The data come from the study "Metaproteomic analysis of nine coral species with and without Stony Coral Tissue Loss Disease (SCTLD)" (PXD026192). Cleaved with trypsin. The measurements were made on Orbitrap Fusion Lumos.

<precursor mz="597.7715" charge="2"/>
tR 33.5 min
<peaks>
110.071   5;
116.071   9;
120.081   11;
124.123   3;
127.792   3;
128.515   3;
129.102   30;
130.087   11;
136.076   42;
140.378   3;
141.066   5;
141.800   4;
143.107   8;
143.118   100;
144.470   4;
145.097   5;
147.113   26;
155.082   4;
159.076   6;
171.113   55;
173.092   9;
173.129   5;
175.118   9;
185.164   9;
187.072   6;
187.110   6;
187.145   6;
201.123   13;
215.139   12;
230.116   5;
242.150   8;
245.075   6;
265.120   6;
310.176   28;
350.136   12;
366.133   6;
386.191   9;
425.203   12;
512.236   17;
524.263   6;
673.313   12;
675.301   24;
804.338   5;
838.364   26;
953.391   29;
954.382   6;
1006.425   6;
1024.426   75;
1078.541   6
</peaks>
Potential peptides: {"AVADYYSDYK": "very high"}
Mods: none
Formula: C55H75N11O19
Calculated monoisotopic mass: 1193.5241 Da
Mass error: +3.7 ppm
Cleavages seen: 8 of 9
Neutral mass: 1193.528 Da
Residues whose order the peaks leave open: A1-V2
Ion assignments:
ion	m/z
y1-H2O	129.102
y1-NH3	130.087
Imm-Y	136.076
a2	143.118
y1	147.113
AD-CO internal	159.076
b2	171.113
AD internal	187.072
b3	242.150
y2	310.176
ADY internal	350.136
YSD internal	366.133
y3	425.203
y4	512.236
y5	675.301
y6	838.364
y7	953.391
y8-H2O	1006.425
y8	1024.426